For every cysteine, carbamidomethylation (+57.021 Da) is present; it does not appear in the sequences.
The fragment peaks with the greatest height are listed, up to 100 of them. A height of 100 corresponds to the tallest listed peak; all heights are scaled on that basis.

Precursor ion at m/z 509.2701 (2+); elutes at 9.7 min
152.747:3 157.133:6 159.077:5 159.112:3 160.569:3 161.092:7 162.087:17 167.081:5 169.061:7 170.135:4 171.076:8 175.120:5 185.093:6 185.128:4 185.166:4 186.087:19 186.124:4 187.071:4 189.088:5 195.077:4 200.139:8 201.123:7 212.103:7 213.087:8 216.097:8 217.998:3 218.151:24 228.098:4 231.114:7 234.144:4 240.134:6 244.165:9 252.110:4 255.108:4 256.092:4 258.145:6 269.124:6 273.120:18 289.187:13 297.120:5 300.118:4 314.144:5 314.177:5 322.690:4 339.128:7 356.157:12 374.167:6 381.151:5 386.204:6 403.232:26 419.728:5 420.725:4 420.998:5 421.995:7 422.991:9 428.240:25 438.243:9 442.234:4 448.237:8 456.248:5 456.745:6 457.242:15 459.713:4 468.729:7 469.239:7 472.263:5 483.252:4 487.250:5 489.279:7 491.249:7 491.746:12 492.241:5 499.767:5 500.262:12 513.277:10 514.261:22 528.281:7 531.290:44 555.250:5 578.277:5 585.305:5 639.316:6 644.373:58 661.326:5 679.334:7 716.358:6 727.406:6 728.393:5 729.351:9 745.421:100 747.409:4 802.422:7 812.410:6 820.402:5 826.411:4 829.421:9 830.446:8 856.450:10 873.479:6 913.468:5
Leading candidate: SGQTLQNAAK
Conf.: very strong
PTMs: none
Chemical formula: C41H72N14O16
Calculated monoisotopic mass: 1016.5251 Da
Explained intensity: 55%
Bond coverage: 7 of 9
Identified fragments:
- y7, 745.421
- y6, 644.373
- y5, 531.290
- y4, 403.232
- y8-H2O++, 428.240
- y2, 218.151
- y5-NH3, 514.261
- int(GQ), 186.087
- b3, 273.120
- y9-NH3++, 457.242
- y3, 289.187
- precursor-H2O++, 500.262
- b4-H2O, 356.157
- y8-NH3, 856.450
- b7, 729.351
- y2-H2O, 200.139
- y2-NH3, 201.123
- b5-H2O, 469.239
- y7-H2O, 727.406
- y4-NH3, 386.204
- y9-H2O++, 456.745
- y8, 873.479
- b4, 374.167
- int(QNA), 314.144
- y6-NH3++, 314.177
- y9-NH3, 913.468
- b5, 487.250
- y7-NH3, 728.393
- b3-H2O, 255.108
- y6++, 322.690
- b3-NH3, 256.092

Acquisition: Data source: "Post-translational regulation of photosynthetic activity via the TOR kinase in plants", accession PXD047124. The biological source of the sample is Nicotiana benthamiana. The sample: material: leaf; treatment: biotin labelling; extract: streptavidin enrichment of biotinylated proteins. Peptides were produced with trypsin as the protease. The mass spectrometer used was Q Exactive, with HCD as the fragmentation method.